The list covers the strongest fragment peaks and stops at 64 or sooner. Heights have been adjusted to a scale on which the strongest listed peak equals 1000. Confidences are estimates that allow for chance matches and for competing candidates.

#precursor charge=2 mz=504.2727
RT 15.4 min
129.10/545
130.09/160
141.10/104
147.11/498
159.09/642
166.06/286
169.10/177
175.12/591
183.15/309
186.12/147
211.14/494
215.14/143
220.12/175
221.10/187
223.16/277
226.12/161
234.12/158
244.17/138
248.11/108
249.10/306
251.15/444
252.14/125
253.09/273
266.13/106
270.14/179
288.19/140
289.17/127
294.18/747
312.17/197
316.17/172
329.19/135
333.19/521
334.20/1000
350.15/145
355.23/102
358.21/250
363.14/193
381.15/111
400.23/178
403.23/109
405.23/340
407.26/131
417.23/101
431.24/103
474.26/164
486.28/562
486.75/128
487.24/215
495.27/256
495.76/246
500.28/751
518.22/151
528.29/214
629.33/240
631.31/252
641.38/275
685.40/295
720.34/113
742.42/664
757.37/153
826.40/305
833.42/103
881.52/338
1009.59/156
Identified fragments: y1+ at 175.12, y3+ at 329.19, y4+ at 400.23, y5+ at 528.29, y6+ at 641.38, y7+ at 742.42, b2+ at 266.13, b8+ at 833.42, y3-NH3+ at 312.17, y8-H2O++ at 431.24, b2-H2O+ at 248.11, b2-NH3+ at 249.10, b3-NH3+ at 350.15, prec-H2O++ at 495.27, prec-NH3++ at 495.76, int. APG at 226.12
Hits: {"QHTLQAPGR": 0.99}
PTMs: none
Molecular formula: C42H70N16O13
Calculated mass: 1006.5308 Da
Precursor error: +0.0 ppm
Matched intensity: 22%
Cleavages seen: 6 of 8
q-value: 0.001
From protein: Heat shock 70 kDa protein 14 (Hspa14, Q99M31)
Order not fixed by the main ion series: Q1-H2, P7-G8

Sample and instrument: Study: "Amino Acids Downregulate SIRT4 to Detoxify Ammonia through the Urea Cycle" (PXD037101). The sample was obtained from Mus musculus. Sample conditions: material: liver; extract: carbamyl-lysine peptide immunoenrichment. Proteins were cut into peptides with trypsin. Fragment spectra were generated by HCD and measured on Orbitrap Fusion Lumos.